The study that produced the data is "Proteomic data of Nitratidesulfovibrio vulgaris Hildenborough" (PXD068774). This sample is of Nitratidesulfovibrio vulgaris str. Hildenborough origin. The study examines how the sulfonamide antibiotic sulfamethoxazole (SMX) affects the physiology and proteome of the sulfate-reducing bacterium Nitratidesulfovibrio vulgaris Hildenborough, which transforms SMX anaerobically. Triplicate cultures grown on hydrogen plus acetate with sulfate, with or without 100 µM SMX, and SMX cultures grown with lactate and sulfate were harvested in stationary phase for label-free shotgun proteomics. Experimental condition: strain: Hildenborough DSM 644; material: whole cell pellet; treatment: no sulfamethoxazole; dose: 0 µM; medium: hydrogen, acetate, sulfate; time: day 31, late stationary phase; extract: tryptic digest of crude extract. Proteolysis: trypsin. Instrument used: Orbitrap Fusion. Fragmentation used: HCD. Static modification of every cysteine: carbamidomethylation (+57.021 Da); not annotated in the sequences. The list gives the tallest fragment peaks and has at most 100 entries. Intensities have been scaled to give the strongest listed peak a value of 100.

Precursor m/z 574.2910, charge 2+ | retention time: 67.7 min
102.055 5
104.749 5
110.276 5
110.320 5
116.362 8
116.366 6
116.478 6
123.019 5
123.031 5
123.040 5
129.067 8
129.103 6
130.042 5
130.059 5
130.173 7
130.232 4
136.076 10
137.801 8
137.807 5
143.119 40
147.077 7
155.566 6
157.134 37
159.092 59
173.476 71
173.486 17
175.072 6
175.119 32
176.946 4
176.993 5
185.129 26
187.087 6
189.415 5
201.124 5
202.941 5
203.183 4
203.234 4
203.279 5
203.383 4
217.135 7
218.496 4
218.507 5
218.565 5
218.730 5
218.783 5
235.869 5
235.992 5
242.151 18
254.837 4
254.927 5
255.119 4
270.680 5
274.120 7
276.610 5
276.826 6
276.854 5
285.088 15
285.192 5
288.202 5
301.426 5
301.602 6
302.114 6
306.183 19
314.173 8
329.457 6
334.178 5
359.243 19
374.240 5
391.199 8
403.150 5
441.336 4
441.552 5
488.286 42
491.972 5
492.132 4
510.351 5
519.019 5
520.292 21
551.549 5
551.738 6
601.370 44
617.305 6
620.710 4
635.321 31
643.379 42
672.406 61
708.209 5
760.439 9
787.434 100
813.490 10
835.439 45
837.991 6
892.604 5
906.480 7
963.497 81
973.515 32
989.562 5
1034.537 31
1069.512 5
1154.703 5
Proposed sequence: SSWDALEAIR (0.99)
Backbone bonds with an ion: 8 of 9
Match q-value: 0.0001
Source protein: DNA gyrase subunit B (gyrB, Q72G57)
Protein positions: 682-691
Observed mass: 1146.567 Da
Annotated peaks: 102.055 (E immonium), 147.077 (a2), 159.092 (W immonium), 175.072 (b2), 175.119 (y1), 288.202 (y2), 314.173 (int ALE), 359.243 (y3), 488.286 (y4), 601.370 (y5), 672.406 (y6), 787.434 (y7), 973.515 (y8)
Likely interfering peptide: LAGASLDTLMR (2+), giving 185.129 (b2), 242.151 (b3), 520.292 (y4), 635.321 (y5), 835.439 (y7), 906.480 (y8), 963.497 (y9), 1034.537 (y10)